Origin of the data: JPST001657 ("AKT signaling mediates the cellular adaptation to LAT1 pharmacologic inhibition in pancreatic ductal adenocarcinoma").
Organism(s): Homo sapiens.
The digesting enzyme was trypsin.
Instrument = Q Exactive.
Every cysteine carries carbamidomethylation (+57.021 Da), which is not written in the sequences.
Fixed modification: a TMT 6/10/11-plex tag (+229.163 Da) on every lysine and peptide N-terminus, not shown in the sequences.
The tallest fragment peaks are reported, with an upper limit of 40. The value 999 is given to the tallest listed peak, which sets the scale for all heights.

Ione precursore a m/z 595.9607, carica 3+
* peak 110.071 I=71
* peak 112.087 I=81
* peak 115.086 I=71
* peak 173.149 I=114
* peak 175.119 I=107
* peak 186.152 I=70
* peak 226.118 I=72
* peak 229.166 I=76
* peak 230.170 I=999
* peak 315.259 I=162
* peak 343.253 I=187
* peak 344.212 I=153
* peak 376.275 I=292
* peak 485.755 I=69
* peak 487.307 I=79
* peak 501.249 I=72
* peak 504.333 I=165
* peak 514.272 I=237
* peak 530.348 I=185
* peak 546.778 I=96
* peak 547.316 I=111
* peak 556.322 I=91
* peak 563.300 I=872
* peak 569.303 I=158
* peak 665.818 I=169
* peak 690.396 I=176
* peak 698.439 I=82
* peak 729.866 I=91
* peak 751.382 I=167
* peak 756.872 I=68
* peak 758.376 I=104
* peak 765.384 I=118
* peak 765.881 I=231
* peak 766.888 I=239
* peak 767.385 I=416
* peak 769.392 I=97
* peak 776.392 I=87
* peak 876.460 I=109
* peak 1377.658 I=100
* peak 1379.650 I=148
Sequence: NWS[Phospho]GRGEGEQK
Confidence: almost certain, 99%
Modified residues: phosphorylation on S3
Elemental formula: C67[13C]8H119N20[15N]2O26P
Theoretical neutral mass: 1784.8613 Da
Intensity explained: 42%
Backbone bonds with an ion: 5 of 10
Taxon: Homo sapiens
Neutral mass: 1784.860 Da
Order not fixed by the main ion series: W2-R5, G6-E7, G8-E9
Labelled peaks:
m/z 112.087: imm(R-NH3)
m/z 230.170: whole tag
m/z 344.212: b1+
m/z 376.275: y1+
m/z 487.307: y2-NH3+
m/z 504.333: y2+
m/z 563.300: parent-H3PO4+++
m/z 690.396: y4+
m/z 876.460: y6+